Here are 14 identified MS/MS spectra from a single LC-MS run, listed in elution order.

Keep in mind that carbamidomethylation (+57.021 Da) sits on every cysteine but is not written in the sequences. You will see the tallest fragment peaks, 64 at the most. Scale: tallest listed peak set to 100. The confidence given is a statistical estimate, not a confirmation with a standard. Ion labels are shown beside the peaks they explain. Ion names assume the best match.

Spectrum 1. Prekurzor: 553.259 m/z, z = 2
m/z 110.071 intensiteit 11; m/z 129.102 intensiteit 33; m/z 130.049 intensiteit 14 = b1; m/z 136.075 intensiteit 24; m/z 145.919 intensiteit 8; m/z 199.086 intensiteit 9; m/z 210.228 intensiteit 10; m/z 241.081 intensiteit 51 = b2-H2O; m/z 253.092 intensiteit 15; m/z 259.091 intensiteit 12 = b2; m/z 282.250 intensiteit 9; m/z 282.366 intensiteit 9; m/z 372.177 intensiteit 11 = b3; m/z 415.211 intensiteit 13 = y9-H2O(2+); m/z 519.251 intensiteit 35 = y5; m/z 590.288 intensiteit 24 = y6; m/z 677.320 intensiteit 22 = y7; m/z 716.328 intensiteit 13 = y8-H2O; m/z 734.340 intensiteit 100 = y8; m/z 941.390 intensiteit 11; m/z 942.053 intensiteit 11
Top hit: (+42.01)-SEIGSAGASER
How sure: 0.99
Theoretical neutral mass: 1104.5047 Da

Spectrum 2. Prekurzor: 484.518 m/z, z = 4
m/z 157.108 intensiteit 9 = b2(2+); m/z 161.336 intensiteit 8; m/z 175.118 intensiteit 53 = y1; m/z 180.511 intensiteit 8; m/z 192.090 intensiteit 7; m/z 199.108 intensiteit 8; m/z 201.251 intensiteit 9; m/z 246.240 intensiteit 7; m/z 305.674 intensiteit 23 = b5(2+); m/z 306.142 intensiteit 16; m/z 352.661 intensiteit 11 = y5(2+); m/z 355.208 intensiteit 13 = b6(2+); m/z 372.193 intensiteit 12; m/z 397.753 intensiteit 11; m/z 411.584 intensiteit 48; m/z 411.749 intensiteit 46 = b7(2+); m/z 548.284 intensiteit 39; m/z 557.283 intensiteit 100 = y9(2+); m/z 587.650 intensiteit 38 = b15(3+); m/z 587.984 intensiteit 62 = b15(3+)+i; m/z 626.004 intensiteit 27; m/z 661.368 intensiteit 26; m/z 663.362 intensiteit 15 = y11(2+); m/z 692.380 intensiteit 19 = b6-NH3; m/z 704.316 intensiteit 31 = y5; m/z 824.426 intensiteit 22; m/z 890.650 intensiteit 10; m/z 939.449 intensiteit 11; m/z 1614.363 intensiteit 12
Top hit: RRPAEVIPVGRPWMDR
How sure: 0.90
Theoretical neutral mass: 1934.0421 Da

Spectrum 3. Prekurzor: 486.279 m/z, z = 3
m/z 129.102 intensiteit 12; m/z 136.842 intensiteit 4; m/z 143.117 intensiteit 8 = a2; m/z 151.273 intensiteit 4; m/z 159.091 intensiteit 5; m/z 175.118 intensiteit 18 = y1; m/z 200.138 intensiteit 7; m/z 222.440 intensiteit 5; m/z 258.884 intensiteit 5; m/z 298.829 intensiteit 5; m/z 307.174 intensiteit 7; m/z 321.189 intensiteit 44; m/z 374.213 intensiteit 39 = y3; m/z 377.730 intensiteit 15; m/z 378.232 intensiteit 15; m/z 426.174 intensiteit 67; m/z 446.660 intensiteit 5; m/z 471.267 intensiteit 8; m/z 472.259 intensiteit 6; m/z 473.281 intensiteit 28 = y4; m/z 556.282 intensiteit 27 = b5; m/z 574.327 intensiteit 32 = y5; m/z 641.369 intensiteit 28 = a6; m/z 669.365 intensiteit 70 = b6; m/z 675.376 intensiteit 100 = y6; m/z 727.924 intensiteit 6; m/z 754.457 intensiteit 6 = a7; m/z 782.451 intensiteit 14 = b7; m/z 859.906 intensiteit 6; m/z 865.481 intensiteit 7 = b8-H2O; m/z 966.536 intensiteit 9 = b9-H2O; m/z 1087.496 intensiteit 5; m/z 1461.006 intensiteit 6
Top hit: GIDRNIITTVAQR
How sure: 0.99
Theoretical neutral mass: 1455.8158 Da

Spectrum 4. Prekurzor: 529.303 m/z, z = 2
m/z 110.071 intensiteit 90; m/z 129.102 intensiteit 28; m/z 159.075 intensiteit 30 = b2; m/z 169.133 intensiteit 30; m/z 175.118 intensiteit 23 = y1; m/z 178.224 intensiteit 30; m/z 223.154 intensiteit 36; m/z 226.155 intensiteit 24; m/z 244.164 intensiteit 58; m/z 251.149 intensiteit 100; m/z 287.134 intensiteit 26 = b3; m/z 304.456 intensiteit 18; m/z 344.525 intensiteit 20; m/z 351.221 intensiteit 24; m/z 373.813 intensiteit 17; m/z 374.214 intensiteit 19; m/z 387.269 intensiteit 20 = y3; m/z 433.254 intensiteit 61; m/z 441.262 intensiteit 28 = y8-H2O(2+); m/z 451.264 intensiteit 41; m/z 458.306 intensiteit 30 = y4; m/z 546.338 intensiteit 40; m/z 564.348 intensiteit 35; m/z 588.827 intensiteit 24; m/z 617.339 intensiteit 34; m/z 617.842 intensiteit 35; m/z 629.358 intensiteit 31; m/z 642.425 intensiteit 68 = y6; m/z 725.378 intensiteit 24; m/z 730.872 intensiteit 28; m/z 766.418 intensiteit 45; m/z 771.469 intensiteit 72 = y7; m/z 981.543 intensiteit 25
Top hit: TGQELAALVR
How sure: 0.99
Theoretical neutral mass: 1056.5928 Da
Likely also present: HLVTLPTDGPVNVHTIGNPK, 4+, precursor 528.04. Ions: 244.164 (y2) | 251.149 (b2) | 451.264 (b4) | 564.348 (b5) | 629.358 (y6) | 766.418 (y7)

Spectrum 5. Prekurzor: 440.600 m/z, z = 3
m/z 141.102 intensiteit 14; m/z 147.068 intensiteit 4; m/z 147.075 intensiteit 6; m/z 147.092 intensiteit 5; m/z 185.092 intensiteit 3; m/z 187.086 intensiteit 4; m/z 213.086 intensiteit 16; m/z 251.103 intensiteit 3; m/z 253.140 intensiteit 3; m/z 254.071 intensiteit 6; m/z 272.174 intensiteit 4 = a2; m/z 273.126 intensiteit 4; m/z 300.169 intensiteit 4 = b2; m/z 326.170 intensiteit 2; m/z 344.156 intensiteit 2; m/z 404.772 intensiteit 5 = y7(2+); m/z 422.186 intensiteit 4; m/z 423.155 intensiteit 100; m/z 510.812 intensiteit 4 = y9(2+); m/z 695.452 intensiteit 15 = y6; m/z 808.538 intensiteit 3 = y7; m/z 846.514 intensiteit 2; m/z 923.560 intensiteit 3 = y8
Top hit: LWPDLPVRPVK
How sure: 0.90
Theoretical neutral mass: 1318.7761 Da

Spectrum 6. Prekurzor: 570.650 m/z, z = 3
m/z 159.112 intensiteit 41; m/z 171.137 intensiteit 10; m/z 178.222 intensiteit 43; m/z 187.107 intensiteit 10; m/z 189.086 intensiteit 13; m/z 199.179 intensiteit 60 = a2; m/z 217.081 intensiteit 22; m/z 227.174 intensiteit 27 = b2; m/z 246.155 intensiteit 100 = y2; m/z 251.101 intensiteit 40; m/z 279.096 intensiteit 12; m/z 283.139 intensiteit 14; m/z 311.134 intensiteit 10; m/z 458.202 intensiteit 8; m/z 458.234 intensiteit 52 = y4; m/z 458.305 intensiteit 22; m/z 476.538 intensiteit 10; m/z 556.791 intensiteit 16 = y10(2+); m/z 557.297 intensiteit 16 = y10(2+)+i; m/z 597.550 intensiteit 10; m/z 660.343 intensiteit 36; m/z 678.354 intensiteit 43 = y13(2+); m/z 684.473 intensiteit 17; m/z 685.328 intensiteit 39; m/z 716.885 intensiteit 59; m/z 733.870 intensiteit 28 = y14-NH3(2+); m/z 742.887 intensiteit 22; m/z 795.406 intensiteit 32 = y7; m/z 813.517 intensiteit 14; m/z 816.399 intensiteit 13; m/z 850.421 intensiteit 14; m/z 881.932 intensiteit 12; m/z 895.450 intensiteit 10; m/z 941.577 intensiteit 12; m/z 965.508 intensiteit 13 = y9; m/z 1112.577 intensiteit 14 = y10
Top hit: LLQATAFGLSHIPDAR
How sure: 0.90
Theoretical neutral mass: 1708.9261 Da

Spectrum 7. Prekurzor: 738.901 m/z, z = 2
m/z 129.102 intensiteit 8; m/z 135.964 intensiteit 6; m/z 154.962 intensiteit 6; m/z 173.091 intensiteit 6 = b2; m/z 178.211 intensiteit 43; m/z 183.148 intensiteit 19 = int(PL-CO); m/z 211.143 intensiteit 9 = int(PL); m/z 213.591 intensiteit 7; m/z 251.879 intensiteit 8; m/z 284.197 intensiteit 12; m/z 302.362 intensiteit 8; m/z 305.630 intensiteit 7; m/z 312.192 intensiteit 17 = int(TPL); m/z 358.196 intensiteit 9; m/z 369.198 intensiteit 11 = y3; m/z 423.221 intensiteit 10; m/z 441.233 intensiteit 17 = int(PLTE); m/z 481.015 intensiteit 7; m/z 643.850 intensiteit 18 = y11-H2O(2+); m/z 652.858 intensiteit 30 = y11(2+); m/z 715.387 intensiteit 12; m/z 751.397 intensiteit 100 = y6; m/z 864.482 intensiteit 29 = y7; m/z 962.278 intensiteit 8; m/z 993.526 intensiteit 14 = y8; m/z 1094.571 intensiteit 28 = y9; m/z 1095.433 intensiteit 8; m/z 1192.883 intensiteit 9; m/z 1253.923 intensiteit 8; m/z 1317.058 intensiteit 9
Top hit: ATPLTELPWVGHR
How sure: 0.99
Theoretical neutral mass: 1475.7885 Da

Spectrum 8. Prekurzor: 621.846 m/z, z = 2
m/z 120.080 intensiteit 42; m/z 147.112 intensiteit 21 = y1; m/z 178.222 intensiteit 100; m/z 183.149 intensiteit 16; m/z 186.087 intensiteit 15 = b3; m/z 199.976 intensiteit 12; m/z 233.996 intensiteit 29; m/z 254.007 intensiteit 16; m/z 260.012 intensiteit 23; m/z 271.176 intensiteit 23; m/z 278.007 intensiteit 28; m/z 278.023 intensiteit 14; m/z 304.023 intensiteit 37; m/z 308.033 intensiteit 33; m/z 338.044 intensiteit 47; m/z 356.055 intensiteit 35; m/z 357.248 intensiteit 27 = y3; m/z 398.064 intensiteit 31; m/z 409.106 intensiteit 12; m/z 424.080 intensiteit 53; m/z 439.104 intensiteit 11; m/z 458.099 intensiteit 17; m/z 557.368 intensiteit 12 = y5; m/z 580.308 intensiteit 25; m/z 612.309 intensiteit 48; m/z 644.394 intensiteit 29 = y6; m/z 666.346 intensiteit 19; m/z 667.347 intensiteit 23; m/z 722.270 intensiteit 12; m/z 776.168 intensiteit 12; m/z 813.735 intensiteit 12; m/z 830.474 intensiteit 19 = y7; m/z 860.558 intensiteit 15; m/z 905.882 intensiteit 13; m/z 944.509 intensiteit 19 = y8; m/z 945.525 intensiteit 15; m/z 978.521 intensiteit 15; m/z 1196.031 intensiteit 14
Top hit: AGGLNWSSLPLK
How sure: 0.90
Theoretical neutral mass: 1241.6768 Da

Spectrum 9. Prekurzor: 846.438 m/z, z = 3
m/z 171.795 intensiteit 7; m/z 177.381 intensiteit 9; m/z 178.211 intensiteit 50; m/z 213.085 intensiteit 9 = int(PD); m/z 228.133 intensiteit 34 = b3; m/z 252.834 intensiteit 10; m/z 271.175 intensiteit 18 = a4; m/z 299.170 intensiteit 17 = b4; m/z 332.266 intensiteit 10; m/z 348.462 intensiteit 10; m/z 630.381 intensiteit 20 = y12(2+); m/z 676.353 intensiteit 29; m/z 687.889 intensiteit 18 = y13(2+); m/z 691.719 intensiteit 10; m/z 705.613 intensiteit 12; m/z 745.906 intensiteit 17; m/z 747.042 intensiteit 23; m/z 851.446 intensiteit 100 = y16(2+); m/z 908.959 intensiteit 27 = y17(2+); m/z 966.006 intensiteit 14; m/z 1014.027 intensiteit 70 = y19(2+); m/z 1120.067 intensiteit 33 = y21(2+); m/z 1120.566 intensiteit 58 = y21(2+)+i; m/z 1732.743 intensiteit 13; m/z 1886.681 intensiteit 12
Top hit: VAGAPDPLDPDDDAVLRSPPPLGPR
How sure: 0.90
Theoretical neutral mass: 2536.2922 Da

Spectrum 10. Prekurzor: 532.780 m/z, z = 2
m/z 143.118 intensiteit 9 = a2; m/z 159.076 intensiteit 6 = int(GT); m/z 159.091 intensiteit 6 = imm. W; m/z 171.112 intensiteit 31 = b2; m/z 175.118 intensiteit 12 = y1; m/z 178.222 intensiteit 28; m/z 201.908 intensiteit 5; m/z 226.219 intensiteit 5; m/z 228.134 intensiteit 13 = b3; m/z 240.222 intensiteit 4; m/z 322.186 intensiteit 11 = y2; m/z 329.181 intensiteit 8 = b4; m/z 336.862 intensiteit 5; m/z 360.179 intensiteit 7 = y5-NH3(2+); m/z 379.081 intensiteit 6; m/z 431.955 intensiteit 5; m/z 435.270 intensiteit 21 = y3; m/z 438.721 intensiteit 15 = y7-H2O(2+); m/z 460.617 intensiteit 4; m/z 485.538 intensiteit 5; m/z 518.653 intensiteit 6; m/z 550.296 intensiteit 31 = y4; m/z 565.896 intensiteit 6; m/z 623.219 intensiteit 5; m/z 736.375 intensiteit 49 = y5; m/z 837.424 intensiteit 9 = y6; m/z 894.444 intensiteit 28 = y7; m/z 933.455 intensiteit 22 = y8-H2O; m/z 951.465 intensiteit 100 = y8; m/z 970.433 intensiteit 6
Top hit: IGGTWDLFR
How sure: 0.99
Theoretical neutral mass: 1063.5451 Da

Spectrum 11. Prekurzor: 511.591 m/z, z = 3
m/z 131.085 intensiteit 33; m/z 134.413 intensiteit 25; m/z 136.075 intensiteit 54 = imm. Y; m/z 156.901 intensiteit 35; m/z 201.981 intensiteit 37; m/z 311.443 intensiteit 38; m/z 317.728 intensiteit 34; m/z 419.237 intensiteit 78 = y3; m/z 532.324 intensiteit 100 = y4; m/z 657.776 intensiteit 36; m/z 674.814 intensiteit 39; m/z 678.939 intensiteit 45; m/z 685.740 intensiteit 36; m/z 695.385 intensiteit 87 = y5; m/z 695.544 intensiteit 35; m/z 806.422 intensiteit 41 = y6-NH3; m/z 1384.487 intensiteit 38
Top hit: QM(+15.99)ISSFQYLFPR
How sure: 0.90
Theoretical neutral mass: 1531.7493 Da

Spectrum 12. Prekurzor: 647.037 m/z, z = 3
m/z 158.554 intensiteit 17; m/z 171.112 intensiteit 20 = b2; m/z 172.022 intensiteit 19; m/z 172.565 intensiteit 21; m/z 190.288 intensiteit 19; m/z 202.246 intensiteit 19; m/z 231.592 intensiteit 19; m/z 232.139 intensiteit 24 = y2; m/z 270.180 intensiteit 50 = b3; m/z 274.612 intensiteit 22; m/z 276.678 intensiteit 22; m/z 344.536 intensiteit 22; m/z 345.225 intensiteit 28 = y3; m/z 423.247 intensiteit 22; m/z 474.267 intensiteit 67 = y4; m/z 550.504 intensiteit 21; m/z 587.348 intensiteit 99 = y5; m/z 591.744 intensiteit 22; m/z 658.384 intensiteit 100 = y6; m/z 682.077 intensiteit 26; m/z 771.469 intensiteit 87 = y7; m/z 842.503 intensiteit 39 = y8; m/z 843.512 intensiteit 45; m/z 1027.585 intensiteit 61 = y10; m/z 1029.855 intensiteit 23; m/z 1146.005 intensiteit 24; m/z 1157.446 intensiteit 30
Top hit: VAVVTGAGSGIGQALAIELGR
How sure: 0.99
Theoretical neutral mass: 1938.0898 Da

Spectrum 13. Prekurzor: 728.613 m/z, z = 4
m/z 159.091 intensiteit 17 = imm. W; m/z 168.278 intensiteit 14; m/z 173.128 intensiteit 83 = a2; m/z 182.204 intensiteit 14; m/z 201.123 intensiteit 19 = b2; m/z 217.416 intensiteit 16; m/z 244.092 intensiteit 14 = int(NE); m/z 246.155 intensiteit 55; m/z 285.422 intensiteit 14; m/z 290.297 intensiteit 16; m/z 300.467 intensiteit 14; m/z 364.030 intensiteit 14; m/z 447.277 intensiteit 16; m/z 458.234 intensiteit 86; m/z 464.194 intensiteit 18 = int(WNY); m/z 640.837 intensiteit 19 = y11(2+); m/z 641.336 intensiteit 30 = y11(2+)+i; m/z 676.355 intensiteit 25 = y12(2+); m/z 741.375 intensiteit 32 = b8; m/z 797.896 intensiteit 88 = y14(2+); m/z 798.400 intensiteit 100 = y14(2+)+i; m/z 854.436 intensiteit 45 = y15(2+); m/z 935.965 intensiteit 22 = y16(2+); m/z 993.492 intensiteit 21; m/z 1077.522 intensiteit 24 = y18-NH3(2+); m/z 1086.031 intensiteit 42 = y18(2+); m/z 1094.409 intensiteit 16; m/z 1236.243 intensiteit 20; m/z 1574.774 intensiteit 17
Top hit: SIADGPSIWNYINEAAQENGIDKHIR
How sure: 0.90
Theoretical neutral mass: 2910.4260 Da

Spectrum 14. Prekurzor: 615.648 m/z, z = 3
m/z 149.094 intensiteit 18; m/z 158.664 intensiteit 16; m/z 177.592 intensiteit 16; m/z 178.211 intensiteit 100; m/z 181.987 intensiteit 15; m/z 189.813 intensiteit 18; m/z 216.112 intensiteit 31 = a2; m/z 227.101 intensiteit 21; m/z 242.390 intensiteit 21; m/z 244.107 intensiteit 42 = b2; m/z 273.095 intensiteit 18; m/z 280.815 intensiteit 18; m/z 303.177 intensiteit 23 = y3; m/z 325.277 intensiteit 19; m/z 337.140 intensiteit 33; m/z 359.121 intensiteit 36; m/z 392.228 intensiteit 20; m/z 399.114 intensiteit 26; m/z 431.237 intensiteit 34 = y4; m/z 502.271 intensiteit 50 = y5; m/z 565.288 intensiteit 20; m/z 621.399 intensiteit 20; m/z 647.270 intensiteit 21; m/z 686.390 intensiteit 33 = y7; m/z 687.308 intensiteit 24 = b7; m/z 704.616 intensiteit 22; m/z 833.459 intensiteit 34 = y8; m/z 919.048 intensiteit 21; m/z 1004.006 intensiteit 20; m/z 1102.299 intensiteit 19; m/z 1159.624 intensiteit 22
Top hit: GWLDSGAPEVFALAQGAR
How sure: 0.90
Theoretical neutral mass: 1843.9217 Da

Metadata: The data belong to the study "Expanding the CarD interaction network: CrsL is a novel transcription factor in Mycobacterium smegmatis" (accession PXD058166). The sample was obtained from Mycolicibacterium smegmatis. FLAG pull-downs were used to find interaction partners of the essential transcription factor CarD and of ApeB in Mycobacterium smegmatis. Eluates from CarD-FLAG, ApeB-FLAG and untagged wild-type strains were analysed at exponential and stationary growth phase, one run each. Experimental condition: material: cells; genotype: wild type (untagged); time: stationary phase (24 h); medium: Middlebrook 7H9 with 0.2% glycerol and 0.05% Tween 80; extract: anti-FLAG immunoprecipitation eluate. The protease here was trypsin. Instrument: Orbitrap Fusion Lumos (fragmentation by HCD).